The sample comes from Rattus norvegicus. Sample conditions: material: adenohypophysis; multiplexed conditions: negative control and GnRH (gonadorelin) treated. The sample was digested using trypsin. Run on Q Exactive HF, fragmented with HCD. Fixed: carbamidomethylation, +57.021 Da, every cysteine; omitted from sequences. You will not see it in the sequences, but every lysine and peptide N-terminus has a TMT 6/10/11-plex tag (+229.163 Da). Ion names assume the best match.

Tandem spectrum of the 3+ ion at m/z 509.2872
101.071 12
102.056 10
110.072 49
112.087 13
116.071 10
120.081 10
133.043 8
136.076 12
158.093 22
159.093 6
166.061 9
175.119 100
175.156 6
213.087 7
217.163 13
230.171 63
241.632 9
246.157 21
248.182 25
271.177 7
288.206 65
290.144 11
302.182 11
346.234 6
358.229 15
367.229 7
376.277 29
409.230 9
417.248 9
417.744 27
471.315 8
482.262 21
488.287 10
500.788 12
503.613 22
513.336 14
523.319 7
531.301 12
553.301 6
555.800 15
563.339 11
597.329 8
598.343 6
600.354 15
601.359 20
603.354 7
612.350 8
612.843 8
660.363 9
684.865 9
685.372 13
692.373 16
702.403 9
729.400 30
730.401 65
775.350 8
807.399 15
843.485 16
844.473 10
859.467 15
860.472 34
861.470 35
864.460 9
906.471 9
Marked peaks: 101.07 (imm(Q)); 102.06 (imm(E)); 110.07 (imm(H)); 112.09 (imm(R-NH3)); 120.08 (imm(F)); 158.09 (y1-NH3); 175.12 (y1); 230.17 (intact tag); 302.18 (b3-NH3^2); 409.23 (b5-NH3^2); 417.74 (b5^2); 482.26 (b6^2); 503.61 (prec-NH3^3); 555.80 (b7^2); 603.35 (b3-NH3); 692.37 (y5); 807.40 (y6); 906.47 (y7)
Proposed sequence: RPHVDEFLQR
Confidence: 0.99
Elemental formula: C65[13C]4H109N20[15N]O18
Monoisotopic mass: 1524.8364 Da
Precursor mass error: +2.2 ppm
Backbone bonds with an ion: 6 of 9
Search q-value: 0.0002